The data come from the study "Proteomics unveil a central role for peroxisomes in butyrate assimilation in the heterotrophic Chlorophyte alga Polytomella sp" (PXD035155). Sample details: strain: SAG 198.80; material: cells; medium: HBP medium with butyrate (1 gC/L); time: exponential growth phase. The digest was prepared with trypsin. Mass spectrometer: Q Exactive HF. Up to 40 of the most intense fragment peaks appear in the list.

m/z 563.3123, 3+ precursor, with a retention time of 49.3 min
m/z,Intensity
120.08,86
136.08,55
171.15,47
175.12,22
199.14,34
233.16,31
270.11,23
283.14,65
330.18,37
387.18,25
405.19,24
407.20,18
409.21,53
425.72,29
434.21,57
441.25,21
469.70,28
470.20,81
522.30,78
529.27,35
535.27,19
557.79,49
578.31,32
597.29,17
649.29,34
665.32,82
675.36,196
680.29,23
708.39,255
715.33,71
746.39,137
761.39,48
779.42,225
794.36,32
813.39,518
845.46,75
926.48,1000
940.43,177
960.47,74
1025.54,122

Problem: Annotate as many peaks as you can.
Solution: 441.25 y3 +FFK, 578.31 y4 +H, 675.36 y5 +P, 746.39 y6 +A, 845.46 y7 +V, 529.27 y9++ +PD, 557.79 y10++ +G, 330.18 b3-H2O, 120.08 imm. F

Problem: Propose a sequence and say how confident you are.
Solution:
#1 VTFLIGPDVAPHFFK: 0.99

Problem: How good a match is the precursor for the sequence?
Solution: A theoretical m/z of 563.3117 puts the error at +1.0 ppm.

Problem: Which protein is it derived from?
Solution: Sterol 14-demethylase (PPAR00522_LOCUS5680, A0A7S0UU60, Polytomella parva), residues 81 to 95.

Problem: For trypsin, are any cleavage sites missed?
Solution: No missed cleavages.